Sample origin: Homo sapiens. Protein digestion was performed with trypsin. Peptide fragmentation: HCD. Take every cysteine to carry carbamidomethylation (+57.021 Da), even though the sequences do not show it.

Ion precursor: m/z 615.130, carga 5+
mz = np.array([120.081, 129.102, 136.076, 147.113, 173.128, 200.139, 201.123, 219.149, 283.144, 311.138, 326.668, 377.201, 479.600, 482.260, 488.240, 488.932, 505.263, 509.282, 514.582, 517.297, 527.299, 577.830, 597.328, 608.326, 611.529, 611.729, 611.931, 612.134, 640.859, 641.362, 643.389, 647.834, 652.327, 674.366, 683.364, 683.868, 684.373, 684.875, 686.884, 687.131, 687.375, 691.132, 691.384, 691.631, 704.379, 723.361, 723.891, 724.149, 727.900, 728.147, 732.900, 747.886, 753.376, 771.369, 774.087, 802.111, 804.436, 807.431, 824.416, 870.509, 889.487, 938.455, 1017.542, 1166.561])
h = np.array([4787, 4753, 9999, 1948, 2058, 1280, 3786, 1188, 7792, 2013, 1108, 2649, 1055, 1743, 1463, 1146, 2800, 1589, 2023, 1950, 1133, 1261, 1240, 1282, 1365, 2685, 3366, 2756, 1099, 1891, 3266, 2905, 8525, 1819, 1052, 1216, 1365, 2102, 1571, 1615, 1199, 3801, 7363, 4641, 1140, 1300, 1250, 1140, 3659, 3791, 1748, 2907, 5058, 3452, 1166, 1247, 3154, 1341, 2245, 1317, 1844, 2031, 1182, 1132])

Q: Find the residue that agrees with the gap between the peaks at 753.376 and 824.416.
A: gap=71.040; residue=alanine (A); residue mass=71.037

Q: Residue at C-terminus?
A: Lysine, written K.

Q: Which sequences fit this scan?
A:
- YFTKEQGKSPKAVISIKDLNATFQTEK: very likely, 90%

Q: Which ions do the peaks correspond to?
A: y_1 147.113 | y_3 377.201 | y_4 505.263 | y_5 652.327 | y_5 2+ 326.668 | y_6 753.376 | y_7 824.416 | y_8 938.455 | y_12 2+ 704.379 | y_13 2+ 747.886 | y_14 2+ 804.436 | b_2 311.138 | b_10 1166.561 | b_11 2+ 647.834 | b_12 2+ 683.364 | b_13 2+ 732.900 | b_13 3+ 488.932 | b_16 2+ 889.487 | b_18 3+ 674.366 | b_22 3+ 807.431 | y_1-H2O 129.102 | y_4-NH3 488.240 | b_13-H2O 2+ 723.891 | a_2 283.144 | precursor-H2O 5+ 611.529 | precursor-NH3 5+ 611.729 | internal IS-CO 173.128 | internal KA 200.139 | internal IS 201.123 | imm(F) 120.081 | imm(Y) 136.076 | precursor-NH3 5+ 13C 611.931 | precursor-NH3 5+ 13C2 612.134 | b_12 2+ 13C 683.868 | b_12 2+ 13C2 684.373 | b_12 2+ 13C3 684.875

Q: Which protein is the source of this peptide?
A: Arf-GAP with dual PH domain-containing protein 2 (ADAP2, Q9NPF8), residues 165 to 191.

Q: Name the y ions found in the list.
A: y1, y3, y4, y5, y6, y7, y8, y12, y13 and y14.